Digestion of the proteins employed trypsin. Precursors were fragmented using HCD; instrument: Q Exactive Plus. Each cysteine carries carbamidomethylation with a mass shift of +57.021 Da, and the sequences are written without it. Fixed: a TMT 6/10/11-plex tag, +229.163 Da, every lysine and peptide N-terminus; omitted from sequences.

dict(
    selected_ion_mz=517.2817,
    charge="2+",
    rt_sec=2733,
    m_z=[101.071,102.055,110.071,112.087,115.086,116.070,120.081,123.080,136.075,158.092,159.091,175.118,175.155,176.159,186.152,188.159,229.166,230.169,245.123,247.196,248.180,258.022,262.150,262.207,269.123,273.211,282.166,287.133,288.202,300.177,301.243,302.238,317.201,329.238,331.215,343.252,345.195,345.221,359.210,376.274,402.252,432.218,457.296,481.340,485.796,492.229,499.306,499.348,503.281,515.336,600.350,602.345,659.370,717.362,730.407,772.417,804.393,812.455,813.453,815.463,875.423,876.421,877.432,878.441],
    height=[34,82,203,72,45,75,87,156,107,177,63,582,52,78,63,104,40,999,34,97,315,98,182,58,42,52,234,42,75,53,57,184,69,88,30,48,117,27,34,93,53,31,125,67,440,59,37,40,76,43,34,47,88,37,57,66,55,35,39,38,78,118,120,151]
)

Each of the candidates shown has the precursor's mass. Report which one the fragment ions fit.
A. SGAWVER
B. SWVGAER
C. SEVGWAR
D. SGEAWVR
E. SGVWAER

Choice B (SWVGAER). Matched b and y ions stand at 4 for A, 8 for B, 4 for C, 3 for D and 5 for E.

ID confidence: 0.98
Peaks accounted for:
m/z 102.055: imm E
m/z 112.087: imm R-NH3
m/z 158.092: y1-NH3
m/z 159.091: imm W
m/z 175.118: y1
m/z 230.169: whole tag
m/z 287.133: y2-NH3
m/z 317.201: b1
m/z 432.218: y4
m/z 503.281: b2
m/z 602.345: b3
m/z 659.370: b4
m/z 717.362: y6
m/z 730.407: b5